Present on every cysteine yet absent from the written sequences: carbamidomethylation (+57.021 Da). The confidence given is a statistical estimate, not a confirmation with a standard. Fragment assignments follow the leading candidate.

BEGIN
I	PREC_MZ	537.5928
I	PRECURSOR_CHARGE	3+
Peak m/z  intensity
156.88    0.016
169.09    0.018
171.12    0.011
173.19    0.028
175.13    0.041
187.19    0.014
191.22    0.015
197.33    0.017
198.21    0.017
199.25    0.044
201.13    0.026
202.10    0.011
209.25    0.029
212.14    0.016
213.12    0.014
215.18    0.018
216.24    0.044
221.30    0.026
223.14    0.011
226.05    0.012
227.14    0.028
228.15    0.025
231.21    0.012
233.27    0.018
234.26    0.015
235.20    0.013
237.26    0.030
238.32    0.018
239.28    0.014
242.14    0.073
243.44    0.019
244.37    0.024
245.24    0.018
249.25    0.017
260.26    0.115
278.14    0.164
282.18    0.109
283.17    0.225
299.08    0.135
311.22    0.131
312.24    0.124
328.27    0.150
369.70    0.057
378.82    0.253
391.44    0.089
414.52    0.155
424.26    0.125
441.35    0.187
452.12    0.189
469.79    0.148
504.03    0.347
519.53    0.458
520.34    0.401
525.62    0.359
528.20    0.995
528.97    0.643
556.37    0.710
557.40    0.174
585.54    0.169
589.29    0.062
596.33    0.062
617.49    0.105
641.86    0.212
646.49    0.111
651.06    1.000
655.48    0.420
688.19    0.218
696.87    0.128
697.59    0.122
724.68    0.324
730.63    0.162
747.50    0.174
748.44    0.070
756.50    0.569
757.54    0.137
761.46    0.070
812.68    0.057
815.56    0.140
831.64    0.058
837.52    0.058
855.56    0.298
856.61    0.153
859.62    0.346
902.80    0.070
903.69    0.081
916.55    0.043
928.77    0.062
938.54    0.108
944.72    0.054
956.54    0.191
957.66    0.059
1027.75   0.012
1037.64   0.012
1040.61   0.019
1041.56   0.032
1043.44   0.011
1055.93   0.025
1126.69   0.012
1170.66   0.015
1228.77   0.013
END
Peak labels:
- y_11^2+, 651.06
- b_9^2+, 528.20
- y_4, 556.37
- y_6 or b_6, 756.50
- b_9-18^2+, 519.53
- y_5, 655.48
- y_12^2+, 724.68
- y_7 or b_7, 855.56
- y_6^2+ or b_6^2+, 378.82
- a_2, 283.17
- b_8, 956.54
- y_3, 441.35
- y_4 iso1, 557.40
- y_10^2+, 585.54
- y_5^2+, 328.27
- b_8-18^2+, 469.79
- b_2, 311.22
- b_3-18 or y_3-17, 424.26
- b_8-18, 938.54
- b_8 iso1, 957.66
- y_1, 175.13
- y_9, 1041.56
- y_3^2+, 221.30
- b_10, 1170.66
Rank 1: YFMKDAVTVDEHR
Reliability: very high
Other possibilities: none found
PTMs: none
Cleavages seen: 8 of 12
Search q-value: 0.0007
Protein: FeS assembly protein SufD (sufD, A0A0H3KFA1)
Residues: 131-143
Measured neutral mass: 1609.757 Da

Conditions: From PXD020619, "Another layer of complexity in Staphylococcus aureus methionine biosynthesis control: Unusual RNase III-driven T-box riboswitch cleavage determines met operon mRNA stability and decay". Source species: Staphylococcus aureus subsp. aureus str. Newman. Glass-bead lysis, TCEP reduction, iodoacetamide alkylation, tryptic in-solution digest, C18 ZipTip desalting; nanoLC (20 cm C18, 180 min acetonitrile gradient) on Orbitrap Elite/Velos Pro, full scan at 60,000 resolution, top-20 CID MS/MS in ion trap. The sample: strain: Newman; material: cells; medium: chemically defined medium without methionine; treatment: methionine addition after methionine deprivation; dose: 10 mM methionine. enzyme=trypsin. The fragment scans are low resolution (about ±0.5 m/z).